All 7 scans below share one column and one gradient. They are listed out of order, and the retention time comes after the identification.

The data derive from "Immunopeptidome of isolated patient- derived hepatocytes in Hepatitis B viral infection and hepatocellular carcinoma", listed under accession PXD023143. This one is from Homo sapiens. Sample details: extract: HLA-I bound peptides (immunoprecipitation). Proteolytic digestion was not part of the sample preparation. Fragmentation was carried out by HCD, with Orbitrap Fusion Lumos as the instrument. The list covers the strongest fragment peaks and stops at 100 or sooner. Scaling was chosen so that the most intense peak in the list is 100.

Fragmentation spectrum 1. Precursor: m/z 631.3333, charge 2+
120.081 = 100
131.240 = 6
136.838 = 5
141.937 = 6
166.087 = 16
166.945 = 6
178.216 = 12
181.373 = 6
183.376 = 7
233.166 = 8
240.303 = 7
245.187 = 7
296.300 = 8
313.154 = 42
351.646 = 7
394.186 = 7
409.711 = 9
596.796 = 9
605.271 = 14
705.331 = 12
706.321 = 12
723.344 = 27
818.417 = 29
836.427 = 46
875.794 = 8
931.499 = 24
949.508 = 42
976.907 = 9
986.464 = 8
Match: QHQLDTILFF
Assignment confidence: 0.99
Peak labels:
120.081,immonium F
166.087,y1
313.154,y2
394.186,b3
409.711,b7-H2O^2
605.271,b5-NH3
705.331,b6-H2O
706.321,b6-NH3
723.344,b6
818.417,b7-H2O
836.427,b7
931.499,b8-H2O
949.508,b8
Recorded at 90.3 min

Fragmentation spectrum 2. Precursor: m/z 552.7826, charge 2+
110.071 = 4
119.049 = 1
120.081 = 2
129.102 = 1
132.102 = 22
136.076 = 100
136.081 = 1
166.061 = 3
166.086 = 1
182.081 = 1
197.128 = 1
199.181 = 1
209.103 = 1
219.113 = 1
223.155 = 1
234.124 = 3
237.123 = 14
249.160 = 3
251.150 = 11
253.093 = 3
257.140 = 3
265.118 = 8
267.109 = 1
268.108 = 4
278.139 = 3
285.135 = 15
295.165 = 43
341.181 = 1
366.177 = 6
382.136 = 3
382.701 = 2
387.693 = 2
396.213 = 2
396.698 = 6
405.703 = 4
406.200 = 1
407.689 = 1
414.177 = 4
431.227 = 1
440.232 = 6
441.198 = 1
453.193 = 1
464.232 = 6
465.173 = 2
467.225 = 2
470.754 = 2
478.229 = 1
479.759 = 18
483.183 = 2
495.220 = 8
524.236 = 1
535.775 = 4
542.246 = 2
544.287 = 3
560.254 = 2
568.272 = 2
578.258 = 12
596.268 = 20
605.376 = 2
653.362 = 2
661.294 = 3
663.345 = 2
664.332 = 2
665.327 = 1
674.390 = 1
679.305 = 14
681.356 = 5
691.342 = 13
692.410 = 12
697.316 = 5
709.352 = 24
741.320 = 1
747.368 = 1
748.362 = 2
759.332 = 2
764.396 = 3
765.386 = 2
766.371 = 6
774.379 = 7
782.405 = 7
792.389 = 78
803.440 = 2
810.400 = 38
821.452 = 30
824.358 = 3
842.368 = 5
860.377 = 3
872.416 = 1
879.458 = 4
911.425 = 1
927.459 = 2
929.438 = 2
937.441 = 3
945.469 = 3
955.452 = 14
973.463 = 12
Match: LHDETLTYL
Assignment confidence: 0.99
Peak labels:
110.071,immonium H
132.102,y1
136.076,immonium Y
223.155,a2
237.123,int. TY-CO
251.150,b2
253.093,int. HD
265.118,int. TY
295.165,y2
366.177,b3
382.136,int. HDE
396.213,y3
396.698,b7-H2O^2
405.703,b7^2
467.225,a4
478.229,b8-H2O^2
483.183,int. HDET
495.220,b4
568.272,a5
578.258,b5-H2O
596.268,b5
681.356,a6
691.342,b6-H2O
709.352,b6
782.405,a7
792.389,b7-H2O
810.400,b7
945.469,a8
955.452,b8-H2O
973.463,b8
Recorded at 62.5 min

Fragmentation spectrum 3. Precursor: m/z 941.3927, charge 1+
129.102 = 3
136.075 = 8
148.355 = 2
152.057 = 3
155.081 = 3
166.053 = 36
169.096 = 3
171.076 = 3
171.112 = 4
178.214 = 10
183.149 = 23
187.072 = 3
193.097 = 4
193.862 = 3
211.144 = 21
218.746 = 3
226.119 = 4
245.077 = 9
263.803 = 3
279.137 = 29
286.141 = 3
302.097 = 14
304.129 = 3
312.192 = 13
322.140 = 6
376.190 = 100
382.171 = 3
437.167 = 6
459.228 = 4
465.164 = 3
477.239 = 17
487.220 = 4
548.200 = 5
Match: DEGYTPLM(ox)
Assignment confidence: 0.99
Peak labels:
136.075,immonium Y
166.053,y1
183.149,int. PL-CO
187.072,int. EG
211.144,int. PL
245.077,b2
279.137,y2
302.097,b3
304.129,int. GYT-H2O
312.192,y3-CH4SO
322.140,int. GYT
376.190,y3
437.167,a4
459.228,y4-H2O
465.164,b4
477.239,y4
548.200,b5-H2O
Recorded at 50.7 min

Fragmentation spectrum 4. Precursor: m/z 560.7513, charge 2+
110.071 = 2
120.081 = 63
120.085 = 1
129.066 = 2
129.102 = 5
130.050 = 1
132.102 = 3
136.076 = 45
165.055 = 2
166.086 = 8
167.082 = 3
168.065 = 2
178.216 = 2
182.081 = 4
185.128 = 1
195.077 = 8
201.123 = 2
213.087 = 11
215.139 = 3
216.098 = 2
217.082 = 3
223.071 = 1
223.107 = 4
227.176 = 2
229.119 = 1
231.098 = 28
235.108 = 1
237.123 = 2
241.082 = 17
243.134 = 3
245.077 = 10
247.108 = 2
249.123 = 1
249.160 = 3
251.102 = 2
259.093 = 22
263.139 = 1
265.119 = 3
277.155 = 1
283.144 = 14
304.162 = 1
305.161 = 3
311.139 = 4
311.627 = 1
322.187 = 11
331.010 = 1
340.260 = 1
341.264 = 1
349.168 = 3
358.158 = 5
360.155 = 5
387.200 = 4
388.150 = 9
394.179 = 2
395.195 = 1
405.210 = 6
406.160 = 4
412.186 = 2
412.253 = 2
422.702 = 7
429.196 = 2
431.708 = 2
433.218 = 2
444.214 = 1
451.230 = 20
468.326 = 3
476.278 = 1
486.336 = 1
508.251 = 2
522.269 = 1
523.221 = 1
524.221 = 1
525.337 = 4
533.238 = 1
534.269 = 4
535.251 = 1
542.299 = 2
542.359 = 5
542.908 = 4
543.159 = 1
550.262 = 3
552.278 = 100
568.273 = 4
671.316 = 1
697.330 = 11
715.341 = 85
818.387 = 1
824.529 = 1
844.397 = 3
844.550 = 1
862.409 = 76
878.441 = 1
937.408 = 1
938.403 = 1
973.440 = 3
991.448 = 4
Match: EEFYTERF
Assignment confidence: 0.99
Peak labels:
120.081,immonium F
136.076,immonium Y
166.086,y1
231.098,a2
237.123,int. YT-CO
241.082,b2-H2O
247.108,int. YT-H2O
259.093,b2
265.119,int. YT
283.144,int. FY-CO
305.161,y2-NH3
311.139,int. FY
322.187,y2
349.168,y5-H2O^2
387.200,int. TER
388.150,b3-H2O
394.179,int. FYT-H2O
406.160,b3
412.186,int. FYT
422.702,y6-H2O^2
431.708,y6^2
433.218,y3-H2O
451.230,y3
534.269,y4-H2O
535.251,y4-NH3
550.262,int. YTER
552.278,y4
697.330,y5-H2O
715.341,y5
844.397,y6-H2O
862.409,y6
937.408,b7-H2O
938.403,b7-H2O iso1
973.440,y7-H2O
991.448,y7
Recorded at 59.2 min

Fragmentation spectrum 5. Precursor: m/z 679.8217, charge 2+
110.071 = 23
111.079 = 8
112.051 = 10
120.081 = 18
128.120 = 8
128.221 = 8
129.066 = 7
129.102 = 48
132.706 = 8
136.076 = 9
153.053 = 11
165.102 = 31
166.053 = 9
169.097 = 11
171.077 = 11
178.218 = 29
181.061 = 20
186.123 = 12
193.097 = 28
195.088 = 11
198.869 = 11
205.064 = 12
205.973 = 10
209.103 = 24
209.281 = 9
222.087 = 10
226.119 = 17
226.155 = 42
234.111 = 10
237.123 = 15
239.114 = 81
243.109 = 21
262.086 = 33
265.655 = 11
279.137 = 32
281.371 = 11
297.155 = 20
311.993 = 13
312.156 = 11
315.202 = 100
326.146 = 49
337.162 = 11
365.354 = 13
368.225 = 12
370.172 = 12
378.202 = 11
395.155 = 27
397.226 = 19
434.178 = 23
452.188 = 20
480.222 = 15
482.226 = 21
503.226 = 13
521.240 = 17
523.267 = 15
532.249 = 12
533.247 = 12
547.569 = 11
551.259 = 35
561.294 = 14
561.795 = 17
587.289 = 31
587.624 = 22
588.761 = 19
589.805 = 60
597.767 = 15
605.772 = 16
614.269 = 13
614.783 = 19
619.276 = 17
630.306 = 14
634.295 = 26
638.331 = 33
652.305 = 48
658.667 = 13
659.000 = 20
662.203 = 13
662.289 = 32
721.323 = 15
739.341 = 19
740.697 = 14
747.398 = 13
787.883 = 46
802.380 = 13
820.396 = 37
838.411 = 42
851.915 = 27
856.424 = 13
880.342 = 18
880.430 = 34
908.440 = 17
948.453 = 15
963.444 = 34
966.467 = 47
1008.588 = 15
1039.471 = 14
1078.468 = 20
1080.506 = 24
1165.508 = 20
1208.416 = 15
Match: THSPAGTSVQNM(ox)L
Assignment confidence: 0.99
Peak labels:
110.071,immonium H
226.119,int. PAG
239.114,b2
279.137,y2
326.146,b3
370.172,b8^2
503.226,y4-H2O
521.240,y4
532.249,b11-NH3^2
533.247,b6-H2O
551.259,b6
614.269,b12^2
634.295,b7-H2O
652.305,b7
721.323,b8-H2O
739.341,b8
820.396,b9-H2O
838.411,b9
948.453,b10-H2O
966.467,b10
1080.506,b11
Recorded at 39.7 min

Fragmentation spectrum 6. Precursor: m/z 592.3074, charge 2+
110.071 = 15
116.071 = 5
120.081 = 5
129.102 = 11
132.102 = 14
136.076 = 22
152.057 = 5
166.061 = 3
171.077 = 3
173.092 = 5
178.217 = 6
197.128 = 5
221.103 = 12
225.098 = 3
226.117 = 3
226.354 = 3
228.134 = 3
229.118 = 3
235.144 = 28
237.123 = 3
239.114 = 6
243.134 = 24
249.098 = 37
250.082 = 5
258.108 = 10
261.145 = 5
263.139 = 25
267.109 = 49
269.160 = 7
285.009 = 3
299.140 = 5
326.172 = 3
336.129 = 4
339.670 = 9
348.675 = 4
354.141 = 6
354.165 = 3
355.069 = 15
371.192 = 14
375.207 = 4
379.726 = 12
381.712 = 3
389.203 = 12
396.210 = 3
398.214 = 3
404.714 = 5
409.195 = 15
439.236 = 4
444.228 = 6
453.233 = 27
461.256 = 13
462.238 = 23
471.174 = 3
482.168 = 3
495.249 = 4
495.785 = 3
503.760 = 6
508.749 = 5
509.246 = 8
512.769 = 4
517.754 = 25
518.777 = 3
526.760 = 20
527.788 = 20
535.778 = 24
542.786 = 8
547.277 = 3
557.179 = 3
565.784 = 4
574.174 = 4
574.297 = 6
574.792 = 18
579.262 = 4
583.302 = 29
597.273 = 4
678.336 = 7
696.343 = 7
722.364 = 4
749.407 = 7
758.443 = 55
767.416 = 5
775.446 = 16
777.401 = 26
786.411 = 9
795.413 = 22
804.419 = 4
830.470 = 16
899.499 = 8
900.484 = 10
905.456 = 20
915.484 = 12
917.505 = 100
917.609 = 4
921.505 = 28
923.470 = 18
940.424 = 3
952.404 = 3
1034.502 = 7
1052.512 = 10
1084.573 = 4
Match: EHSSRVVQEL
Assignment confidence: 0.99
Peak labels:
110.071,immonium H
132.102,y1
225.098,int. HS
228.134,int. VQ
239.114,a2
243.134,y2-H2O
249.098,b2-H2O
258.108,int. QE
261.145,y2
267.109,b2
299.140,b5^2
336.129,b3-H2O
339.670,b6-H2O^2
348.675,b6^2
354.141,b3
371.192,y3-H2O
389.203,y3
398.214,b7^2
453.233,b8-H2O^2
462.238,b8^2
517.754,b9-H2O^2
518.777,y9-H2O^2
526.760,b9^2
527.788,y9^2
579.262,b5-H2O
583.302,parent-H2O^2
597.273,b5
678.336,b6-H2O
696.343,b6
767.416,a7
777.401,b7-H2O
795.413,b7
830.470,y7
899.499,y8-H2O
900.484,y8-NH3
905.456,b8-H2O
917.505,y8
923.470,b8
1034.502,b9-H2O
1052.512,b9
Recorded at 36.2 min

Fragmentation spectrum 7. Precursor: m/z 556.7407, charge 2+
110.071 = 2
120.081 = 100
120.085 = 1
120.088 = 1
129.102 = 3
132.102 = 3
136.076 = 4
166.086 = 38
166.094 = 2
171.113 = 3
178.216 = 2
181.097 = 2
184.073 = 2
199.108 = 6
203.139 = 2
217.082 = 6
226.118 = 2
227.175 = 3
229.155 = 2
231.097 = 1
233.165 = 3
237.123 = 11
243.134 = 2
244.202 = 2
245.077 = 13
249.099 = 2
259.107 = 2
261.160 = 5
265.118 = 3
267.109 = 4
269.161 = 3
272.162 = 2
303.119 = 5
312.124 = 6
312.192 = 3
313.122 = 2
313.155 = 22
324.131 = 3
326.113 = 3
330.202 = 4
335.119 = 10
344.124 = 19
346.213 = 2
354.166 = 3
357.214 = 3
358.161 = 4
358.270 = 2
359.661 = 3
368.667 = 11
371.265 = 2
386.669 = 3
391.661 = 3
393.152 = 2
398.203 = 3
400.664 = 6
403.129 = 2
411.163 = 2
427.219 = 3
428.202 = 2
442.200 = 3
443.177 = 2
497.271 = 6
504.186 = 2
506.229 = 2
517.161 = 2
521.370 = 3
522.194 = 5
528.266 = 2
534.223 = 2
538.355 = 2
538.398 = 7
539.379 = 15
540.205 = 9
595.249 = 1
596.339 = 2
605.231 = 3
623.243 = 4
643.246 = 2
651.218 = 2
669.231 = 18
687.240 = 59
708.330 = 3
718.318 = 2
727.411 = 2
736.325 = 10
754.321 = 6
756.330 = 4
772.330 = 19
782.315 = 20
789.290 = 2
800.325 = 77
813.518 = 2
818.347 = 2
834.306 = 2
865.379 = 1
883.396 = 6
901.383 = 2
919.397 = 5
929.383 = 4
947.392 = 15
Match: EHGSEM(ox)LFF
Assignment confidence: 0.99
Peak labels:
110.071,immonium H
120.081,immonium F
166.086,y1
217.082,int. SE
233.165,int. LF-CO
249.099,b2-H2O
261.160,int. LF
267.109,b2
313.155,y2
324.131,b3
335.119,b6-H2O^2
344.124,b6^2
391.661,b7-H2O^2
393.152,b4-H2O
400.664,b7^2
411.163,b4
522.194,b5-H2O
540.205,b5
623.243,b6-CH4SO
669.231,b6-H2O
687.240,b6
736.325,b7-CH4SO
772.330,a7
782.315,b7-H2O
800.325,b7
883.396,b8-CH4SO
919.397,a8
929.383,b8-H2O
947.392,b8
Recorded at 70.0 min